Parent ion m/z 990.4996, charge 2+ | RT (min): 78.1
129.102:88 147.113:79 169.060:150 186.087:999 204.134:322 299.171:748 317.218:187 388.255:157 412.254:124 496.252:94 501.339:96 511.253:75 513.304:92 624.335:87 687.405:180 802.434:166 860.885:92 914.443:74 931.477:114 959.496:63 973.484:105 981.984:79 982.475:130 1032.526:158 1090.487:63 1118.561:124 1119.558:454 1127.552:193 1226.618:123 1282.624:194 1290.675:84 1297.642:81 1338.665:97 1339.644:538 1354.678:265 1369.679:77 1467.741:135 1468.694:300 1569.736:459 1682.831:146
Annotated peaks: {"b2": 186.087, "b3": 299.171, "y2": 204.134, "y3": 317.218, "y7": 687.405, "y4": 388.255, "b2-17": 169.060, "y11": 1118.561, "b4": 412.254, "y5": 501.339, "b5": 513.304, "y1-18": 129.102, "b6-18": 624.335, "prec-17^2": 981.984, "y1": 147.113}
ID: GQILTEGYSTENGELALGK
Reliability: near certain
Lower-ranked matches: none close
Modifications: none | Formula: C85H138N22O32 | Calculated mass: 1978.9848 Da | Precursor mass error: -0.1 ppm | Cleavages seen: 11 of 18 | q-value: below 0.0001 | Species: Bacteroides intestinalis | Neutral mass: 1978.985 Da

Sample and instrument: The protease here was trypsin. The spectra come from Orbitrap Exploris 480, and fragmentation was by HCD.